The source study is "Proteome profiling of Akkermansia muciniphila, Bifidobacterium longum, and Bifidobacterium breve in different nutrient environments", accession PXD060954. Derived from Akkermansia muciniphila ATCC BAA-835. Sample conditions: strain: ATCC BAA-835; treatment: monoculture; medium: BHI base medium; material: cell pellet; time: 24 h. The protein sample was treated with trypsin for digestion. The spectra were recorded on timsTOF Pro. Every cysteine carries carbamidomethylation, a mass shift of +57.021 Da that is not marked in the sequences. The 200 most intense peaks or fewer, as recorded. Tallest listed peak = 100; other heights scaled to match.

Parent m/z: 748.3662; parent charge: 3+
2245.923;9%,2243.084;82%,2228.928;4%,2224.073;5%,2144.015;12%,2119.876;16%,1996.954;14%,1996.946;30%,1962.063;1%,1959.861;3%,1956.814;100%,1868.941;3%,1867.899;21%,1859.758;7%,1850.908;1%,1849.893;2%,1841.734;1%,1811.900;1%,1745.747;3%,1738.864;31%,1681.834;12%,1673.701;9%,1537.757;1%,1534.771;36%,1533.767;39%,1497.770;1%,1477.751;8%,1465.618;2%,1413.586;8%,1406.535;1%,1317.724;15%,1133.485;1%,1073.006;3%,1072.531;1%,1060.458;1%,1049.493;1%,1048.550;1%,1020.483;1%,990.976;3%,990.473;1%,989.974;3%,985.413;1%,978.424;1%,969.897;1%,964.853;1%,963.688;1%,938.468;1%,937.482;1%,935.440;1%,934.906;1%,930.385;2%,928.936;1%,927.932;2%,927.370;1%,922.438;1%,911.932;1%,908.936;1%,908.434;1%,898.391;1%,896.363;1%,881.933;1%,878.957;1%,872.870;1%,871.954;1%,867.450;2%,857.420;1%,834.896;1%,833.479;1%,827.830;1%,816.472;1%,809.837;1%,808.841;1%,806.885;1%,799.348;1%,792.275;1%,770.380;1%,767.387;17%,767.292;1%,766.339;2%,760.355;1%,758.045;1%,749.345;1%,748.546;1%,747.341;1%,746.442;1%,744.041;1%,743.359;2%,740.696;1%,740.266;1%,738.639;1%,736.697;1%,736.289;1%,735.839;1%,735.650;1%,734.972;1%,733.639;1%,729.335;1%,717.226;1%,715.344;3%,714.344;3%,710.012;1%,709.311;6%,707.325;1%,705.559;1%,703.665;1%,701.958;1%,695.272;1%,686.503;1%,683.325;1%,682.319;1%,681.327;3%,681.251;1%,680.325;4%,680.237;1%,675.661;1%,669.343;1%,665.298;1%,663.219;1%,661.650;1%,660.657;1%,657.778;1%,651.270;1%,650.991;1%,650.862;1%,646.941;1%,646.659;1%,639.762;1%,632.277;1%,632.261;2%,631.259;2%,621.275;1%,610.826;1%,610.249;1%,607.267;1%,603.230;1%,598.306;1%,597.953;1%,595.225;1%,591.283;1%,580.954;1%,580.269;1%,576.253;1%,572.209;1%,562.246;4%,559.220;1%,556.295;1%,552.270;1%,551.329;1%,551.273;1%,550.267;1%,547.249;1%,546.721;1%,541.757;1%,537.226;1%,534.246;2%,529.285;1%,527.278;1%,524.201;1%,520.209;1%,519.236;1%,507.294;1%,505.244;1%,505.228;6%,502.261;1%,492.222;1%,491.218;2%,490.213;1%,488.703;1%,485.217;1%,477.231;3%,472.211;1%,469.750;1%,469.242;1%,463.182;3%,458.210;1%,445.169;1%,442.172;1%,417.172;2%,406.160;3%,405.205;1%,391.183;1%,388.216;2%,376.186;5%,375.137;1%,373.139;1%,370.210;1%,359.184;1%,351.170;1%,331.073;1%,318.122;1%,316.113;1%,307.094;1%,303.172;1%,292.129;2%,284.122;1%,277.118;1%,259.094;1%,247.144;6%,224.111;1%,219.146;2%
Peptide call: VFEEGFGCPGLIAVHQNPSGK
How sure: 99%
Could also be: none
Molecular formula: C100H151N27O30S
Monoisotopic mass: 2242.0841 Da
Precursor mass error: -3.3 ppm
Bonds covered: 13 of 20
Order not fixed by the main ion series: P9-I12, A13-V14, H15-Q16, P18-S19, G20-K21
Peak annotations:
a2: 219.146
b2: 247.144
internal-EEG: 316.113
y4-H2O: 370.210
b3: 376.186
y4: 388.216
internal-FEE: 406.160
internal-FEEG: 463.182
y9 2+: 469.242
a4: 477.231
y5: 502.261
b4: 505.228
b5: 562.246
a6: 681.327
b6: 709.311
y20 3+: 715.344
b7: 766.339
y7: 767.387
y9: 937.482
y19-H2O 2+: 989.974
y19-H2O 2+ M+1: 990.473
b19 2+: 1020.483
y13: 1317.724
y14: 1477.751
y16: 1681.834
y17: 1738.864
y18-H2O: 1849.893
y18-H2O M+1: 1850.908
y18: 1867.899
y19: 1996.954
y20: 2144.015
precursor: 2243.084